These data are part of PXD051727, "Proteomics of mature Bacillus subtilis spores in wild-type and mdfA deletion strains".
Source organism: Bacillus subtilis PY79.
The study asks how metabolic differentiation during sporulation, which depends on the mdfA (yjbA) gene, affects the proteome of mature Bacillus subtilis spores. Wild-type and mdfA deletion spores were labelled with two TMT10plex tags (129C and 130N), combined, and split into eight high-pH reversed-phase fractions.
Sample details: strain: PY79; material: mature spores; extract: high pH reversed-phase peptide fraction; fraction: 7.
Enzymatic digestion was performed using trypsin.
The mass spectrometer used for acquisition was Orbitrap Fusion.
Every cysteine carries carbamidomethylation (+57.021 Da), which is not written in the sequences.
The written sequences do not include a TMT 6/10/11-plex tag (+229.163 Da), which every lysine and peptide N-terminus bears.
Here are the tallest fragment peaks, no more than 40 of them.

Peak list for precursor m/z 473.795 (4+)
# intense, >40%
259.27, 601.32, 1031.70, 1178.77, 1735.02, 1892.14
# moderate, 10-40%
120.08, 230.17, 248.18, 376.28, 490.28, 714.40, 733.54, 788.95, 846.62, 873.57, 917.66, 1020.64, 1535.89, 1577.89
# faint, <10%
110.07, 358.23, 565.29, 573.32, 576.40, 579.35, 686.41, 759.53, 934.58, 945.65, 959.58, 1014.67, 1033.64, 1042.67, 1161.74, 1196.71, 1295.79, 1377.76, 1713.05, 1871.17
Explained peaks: 376.28 y1 +K, 733.54 y2 +K, 846.62 y3 +L, 917.66 y4 +A, 1031.70 y5 +N, 1178.77 y6 +F, 358.23 b2 +GA, 601.32 b4 +DQ, 714.40 b5 +I, 1014.67 y5-NH3, 1161.74 y6-NH3, 573.32 a4, 686.41 a5, 120.08 immonium F, 230.17 tag ion
Best match: GADQIFNALKK
Reliability: 0.99
PTMs: only the fixed ones; Elemental formula: C78[13C]12H149N18[15N]3O22; Cleavages seen: 8 of 10; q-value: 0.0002; Protein match: ATP-dependent zinc metalloprotease FtsH (ftsH, P37476); Species: Bacillus subtilis; Observed mass: 1891.151 Da